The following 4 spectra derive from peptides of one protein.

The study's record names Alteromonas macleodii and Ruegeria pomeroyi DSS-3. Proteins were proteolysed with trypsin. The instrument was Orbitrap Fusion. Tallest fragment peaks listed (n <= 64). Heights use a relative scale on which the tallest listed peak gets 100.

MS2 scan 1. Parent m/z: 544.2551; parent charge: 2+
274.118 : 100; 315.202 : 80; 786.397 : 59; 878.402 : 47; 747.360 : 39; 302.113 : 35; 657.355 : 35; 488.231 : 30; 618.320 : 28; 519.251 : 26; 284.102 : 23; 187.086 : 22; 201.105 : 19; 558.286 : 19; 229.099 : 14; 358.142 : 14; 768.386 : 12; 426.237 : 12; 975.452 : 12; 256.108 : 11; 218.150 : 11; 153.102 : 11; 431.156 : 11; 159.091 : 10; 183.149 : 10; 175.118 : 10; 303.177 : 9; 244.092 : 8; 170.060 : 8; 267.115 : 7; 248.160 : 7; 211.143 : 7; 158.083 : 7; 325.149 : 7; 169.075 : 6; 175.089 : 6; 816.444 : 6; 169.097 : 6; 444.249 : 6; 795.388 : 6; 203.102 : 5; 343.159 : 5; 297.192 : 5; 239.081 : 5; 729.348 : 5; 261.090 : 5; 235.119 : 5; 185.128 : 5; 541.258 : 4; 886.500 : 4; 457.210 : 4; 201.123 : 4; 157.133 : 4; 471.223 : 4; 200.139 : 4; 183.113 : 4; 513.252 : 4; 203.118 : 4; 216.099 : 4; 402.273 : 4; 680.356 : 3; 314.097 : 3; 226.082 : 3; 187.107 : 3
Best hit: DWEVNEPAK, 99%
Peak labels:
274.118 : 100 [a2]; 315.202 : 80 [y3]; 786.397 : 59 [y7]; 878.402 : 47 [?]; 747.360 : 39 [?]; 302.113 : 35 [b2]; 657.355 : 35 [y6]; 488.231 : 30 [?]; 618.320 : 28 [?]; 519.251 : 26 [?]; 284.102 : 23 [b2-H2O]; 187.086 : 22 [?]; 201.105 : 19 [?]; 558.286 : 19 [y5]; 229.099 : 14 [?]; 358.142 : 14 [?]; 768.386 : 12 [y7-H2O]; 426.237 : 12 [y4-H2O]; 975.452 : 12 [?]; 256.108 : 11 [?]; 218.150 : 11 [y2]; 153.102 : 11 [?]; 431.156 : 11 [b3]; 159.091 : 10 [imm. W]; 183.149 : 10 [?]; 175.118 : 10 [?]; 303.177 : 9 [?]; 244.092 : 8 [internal NE]; 170.060 : 8 [?]; 267.115 : 7 [?]; 248.160 : 7 [?]; 211.143 : 7 [?]; 158.083 : 7 [?]; 325.149 : 7 [internal EVN-H2O]; 169.075 : 6 [?]; 175.089 : 6 [?]; 816.444 : 6 [?]; 169.097 : 6 [internal PA]; 444.249 : 6 [y4]; 795.388 : 6 [?]; 203.102 : 5 [?]; 343.159 : 5 [internal EVN]; 297.192 : 5 [y3-H2O]; 239.081 : 5 [?]; 729.348 : 5 [?]; 261.090 : 5 [?]; 235.119 : 5 [?]; 185.128 : 5 [?]; 541.258 : 4 [y5-NH3]; 886.500 : 4 [?]; 457.210 : 4 [?]; 201.123 : 4 [y2-NH3]; 157.133 : 4 [?]; 471.223 : 4 [?]; 200.139 : 4 [y2-H2O]; 183.113 : 4 [?]; 513.252 : 4 [?]; 203.118 : 4 [?]; 216.099 : 4 [internal NE-CO]; 402.273 : 4 [?]; 680.356 : 3 [?]; 314.097 : 3 [?]; 226.082 : 3 [internal NE-H2O]; 187.107 : 3 [?]

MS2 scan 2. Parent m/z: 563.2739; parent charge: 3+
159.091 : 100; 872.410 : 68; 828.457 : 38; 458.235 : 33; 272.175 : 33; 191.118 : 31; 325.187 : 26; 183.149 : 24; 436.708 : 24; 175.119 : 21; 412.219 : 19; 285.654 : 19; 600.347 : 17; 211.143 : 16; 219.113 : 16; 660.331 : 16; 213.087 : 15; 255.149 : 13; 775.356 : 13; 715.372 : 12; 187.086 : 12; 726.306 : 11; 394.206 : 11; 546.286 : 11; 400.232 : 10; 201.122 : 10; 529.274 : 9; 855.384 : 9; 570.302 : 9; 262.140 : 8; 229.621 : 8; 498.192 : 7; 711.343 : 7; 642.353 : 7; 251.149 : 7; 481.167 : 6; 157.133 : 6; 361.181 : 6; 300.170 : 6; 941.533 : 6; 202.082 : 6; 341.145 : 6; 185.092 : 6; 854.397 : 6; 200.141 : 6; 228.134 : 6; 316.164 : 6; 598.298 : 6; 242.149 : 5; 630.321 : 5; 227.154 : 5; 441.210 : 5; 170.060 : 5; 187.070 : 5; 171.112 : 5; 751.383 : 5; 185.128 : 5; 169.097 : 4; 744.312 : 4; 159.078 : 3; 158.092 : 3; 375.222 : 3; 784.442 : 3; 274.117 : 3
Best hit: FAPLNSWPDNGNLDK, 99%
Peak labels:
159.091 : 100 [imm. W]; 872.410 : 68 [y8]; 828.457 : 38 [?]; 458.235 : 33 [?]; 272.175 : 33 [?]; 191.118 : 31 [a2]; 325.187 : 26 [internal PLN]; 183.149 : 24 [?]; 436.708 : 24 [y8^2+]; 175.119 : 21 [?]; 412.219 : 19 [internal PLNS]; 285.654 : 19 [?]; 600.347 : 17 [?]; 211.143 : 16 [?]; 219.113 : 16 [b2]; 660.331 : 16 [y6]; 213.087 : 15 [?]; 255.149 : 13 [?]; 775.356 : 13 [y7]; 715.372 : 12 [?]; 187.086 : 12 [?]; 726.306 : 11 [?]; 394.206 : 11 [?]; 546.286 : 11 [y5]; 400.232 : 10 [?]; 201.122 : 10 [?]; 529.274 : 9 [?]; 855.384 : 9 [y8-NH3]; 570.302 : 9 [?]; 262.140 : 8 [y2]; 229.621 : 8 [?]; 498.192 : 7 [internal PDNGN]; 711.343 : 7 [?]; 642.353 : 7 [?]; 251.149 : 7 [?]; 481.167 : 6 [?]; 157.133 : 6 [?]; 361.181 : 6 [?]; 300.170 : 6 [?]; 941.533 : 6 [?]; 202.082 : 6 [?]; 341.145 : 6 [?]; 185.092 : 6 [?]; 854.397 : 6 [y8-H2O]; 200.141 : 6 [?]; 228.134 : 6 [?]; 316.164 : 6 [b3]; 598.298 : 6 [internal PLNSW]; 242.149 : 5 [?]; 630.321 : 5 [b6]; 227.154 : 5 [?]; 441.210 : 5 [?]; 170.060 : 5 [?]; 187.070 : 5 [?]; 171.112 : 5 [?]; 751.383 : 5 [?]; 185.128 : 5 [?]; 169.097 : 4 [?]; 744.312 : 4 [?]; 159.078 : 3 [?]; 158.092 : 3 [?]; 375.222 : 3 [y3]; 784.442 : 3 [?]; 274.117 : 3 [?]

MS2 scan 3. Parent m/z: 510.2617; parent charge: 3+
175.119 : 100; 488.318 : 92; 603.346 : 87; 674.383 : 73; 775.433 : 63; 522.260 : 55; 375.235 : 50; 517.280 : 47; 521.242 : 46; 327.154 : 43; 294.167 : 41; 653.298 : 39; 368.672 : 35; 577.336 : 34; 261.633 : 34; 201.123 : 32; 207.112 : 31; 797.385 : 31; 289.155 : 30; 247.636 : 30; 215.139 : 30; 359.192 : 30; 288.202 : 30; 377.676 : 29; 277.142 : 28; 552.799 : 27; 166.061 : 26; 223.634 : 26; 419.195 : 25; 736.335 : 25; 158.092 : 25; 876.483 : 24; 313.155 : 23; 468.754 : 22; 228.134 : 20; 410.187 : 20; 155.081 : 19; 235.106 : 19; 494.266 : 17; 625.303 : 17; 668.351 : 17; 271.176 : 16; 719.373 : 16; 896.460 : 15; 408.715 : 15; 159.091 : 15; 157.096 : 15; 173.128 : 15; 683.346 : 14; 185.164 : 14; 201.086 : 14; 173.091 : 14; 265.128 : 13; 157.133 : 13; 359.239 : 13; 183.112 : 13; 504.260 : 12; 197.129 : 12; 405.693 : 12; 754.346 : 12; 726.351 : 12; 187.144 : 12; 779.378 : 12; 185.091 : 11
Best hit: HRPMMTTADLSLR, 99%
Peak labels:
175.119 : 100 [y1]; 488.318 : 92 [y4]; 603.346 : 87 [y5]; 674.383 : 73 [y6]; 775.433 : 63 [y7]; 522.260 : 55 [b4]; 375.235 : 50 [y3]; 517.280 : 47 [?]; 521.242 : 46 [?]; 327.154 : 43 [b5^2+]; 294.167 : 41 [b2]; 653.298 : 39 [b5]; 368.672 : 35 [b6-H2O^2+]; 577.336 : 34 [?]; 261.633 : 34 [b4^2+]; 201.123 : 32 [internal LS]; 207.112 : 31 [?]; 797.385 : 31 [?]; 289.155 : 30 [?]; 247.636 : 30 [?]; 215.139 : 30 [?]; 359.192 : 30 [?]; 288.202 : 30 [y2]; 377.676 : 29 [b6^2+]; 277.142 : 28 [b2-NH3]; 552.799 : 27 [?]; 166.061 : 26 [?]; 223.634 : 26 [?]; 419.195 : 25 [b7-H2O^2+]; 736.335 : 25 [b6-H2O]; 158.092 : 25 [y1-NH3]; 876.483 : 24 [y8]; 313.155 : 23 [?]; 468.754 : 22 [?]; 228.134 : 20 [?]; 410.187 : 20 [?]; 155.081 : 19 [internal TA-H2O]; 235.106 : 19 [?]; 494.266 : 17 [a4]; 625.303 : 17 [a5]; 668.351 : 17 [?]; 271.176 : 16 [y2-NH3]; 719.373 : 16 [?]; 896.460 : 15 [?]; 408.715 : 15 [?]; 159.091 : 15 [?]; 157.096 : 15 [?]; 173.128 : 15 [internal LS-CO]; 683.346 : 14 [?]; 185.164 : 14 [?]; 201.086 : 14 [?]; 173.091 : 14 [internal TA]; 265.128 : 13 [?]; 157.133 : 13 [?]; 359.239 : 13 [?]; 183.112 : 13 [internal LS-H2O]; 504.260 : 12 [y9^2+]; 197.129 : 12 [?]; 405.693 : 12 [?]; 754.346 : 12 [b6]; 726.351 : 12 [a6]; 187.144 : 12 [?]; 779.378 : 12 [?]; 185.091 : 11 [?]

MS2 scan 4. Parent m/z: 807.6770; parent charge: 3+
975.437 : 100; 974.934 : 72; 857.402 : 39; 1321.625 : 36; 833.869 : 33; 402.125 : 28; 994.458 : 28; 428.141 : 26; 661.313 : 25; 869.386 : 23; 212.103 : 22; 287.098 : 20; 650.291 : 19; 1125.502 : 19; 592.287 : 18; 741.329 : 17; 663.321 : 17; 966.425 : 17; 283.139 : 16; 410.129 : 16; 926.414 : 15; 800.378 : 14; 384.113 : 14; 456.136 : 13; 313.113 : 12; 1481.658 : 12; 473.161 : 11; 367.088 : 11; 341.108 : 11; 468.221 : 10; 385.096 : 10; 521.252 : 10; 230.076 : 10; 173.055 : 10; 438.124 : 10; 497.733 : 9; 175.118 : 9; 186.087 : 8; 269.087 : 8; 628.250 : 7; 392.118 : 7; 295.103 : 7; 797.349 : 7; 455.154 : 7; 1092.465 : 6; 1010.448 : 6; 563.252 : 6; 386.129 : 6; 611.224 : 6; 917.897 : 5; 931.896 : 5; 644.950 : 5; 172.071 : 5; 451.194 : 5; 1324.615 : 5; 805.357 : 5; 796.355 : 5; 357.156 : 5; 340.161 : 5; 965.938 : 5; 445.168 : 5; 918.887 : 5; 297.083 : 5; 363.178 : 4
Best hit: DGNDAPNAGQC[+57.0215]PVMHGHAAGTGMR, 99%
Peak labels:
975.437 : 100 [y19^2+ isotope]; 974.934 : 72 [y19^2+]; 857.402 : 39 [y9]; 1321.625 : 36 [y13]; 833.869 : 33 [y16^2+]; 402.125 : 28 [b4]; 994.458 : 28 [y10]; 428.141 : 26 [?]; 661.313 : 25 [y13^2+]; 869.386 : 23 [y17^2+]; 212.103 : 22 [internal PN]; 287.098 : 20 [b3]; 650.291 : 19 [?]; 1125.502 : 19 [y11]; 592.287 : 18 [y6]; 741.329 : 17 [y14^2+]; 663.321 : 17 [y7]; 966.425 : 17 [y19-NH3^2+]; 283.139 : 16 [internal APN]; 410.129 : 16 [?]; 926.414 : 15 [y18^2+]; 800.378 : 14 [y8]; 384.113 : 14 [b4-H2O]; 456.136 : 13 [b5-NH3]; 313.113 : 12 [?]; 1481.658 : 12 [y14]; 473.161 : 11 [b5]; 367.088 : 11 [?]; 341.108 : 11 [?]; 468.221 : 10 [internal PNAGQ]; 385.096 : 10 [b4-NH3]; 521.252 : 10 [y5]; 230.076 : 10 [internal ND]; 173.055 : 10 [b2]; 438.124 : 10 [?]; 497.733 : 9 [y10^2+]; 175.118 : 9 [y1]; 186.087 : 8 [internal NA]; 269.087 : 8 [b3-H2O]; 628.250 : 7 [internal PNAGQC[+57.0215]]; 392.118 : 7 [?]; 295.103 : 7 [?]; 797.349 : 7 [?]; 455.154 : 7 [b5-H2O]; 1092.465 : 6 [?]; 1010.448 : 6 [y20^2+]; 563.252 : 6 [y11^2+]; 386.129 : 6 [?]; 611.224 : 6 [?]; 917.897 : 5 [y18-NH3^2+]; 931.896 : 5 [?]; 644.950 : 5 [?]; 172.071 : 5 [internal GN]; 451.194 : 5 [?]; 1324.615 : 5 [?]; 805.357 : 5 [y15^2+]; 796.355 : 5 [y15-H2O^2+]; 357.156 : 5 [internal C[+57.0215]PV]; 340.161 : 5 [internal PNAG]; 965.938 : 5 [y19-H2O^2+]; 445.168 : 5 [a5]; 918.887 : 5 [?]; 297.083 : 5 [?]; 363.178 : 4 [y3]

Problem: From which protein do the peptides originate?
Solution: Catalase-peroxidase (katG, Q5LLG6, Ruegeria pomeroyi).

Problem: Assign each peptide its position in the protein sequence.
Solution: DGNDAPNAGQCPVMHGHAAGTGMR (2-25), FAPLNSWPDNGNLDK (120-134), HRPMMTTADLSLR (371-383), DWEVNEPAK (500-508).

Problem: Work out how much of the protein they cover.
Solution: 61 of 731 residues covered (8%).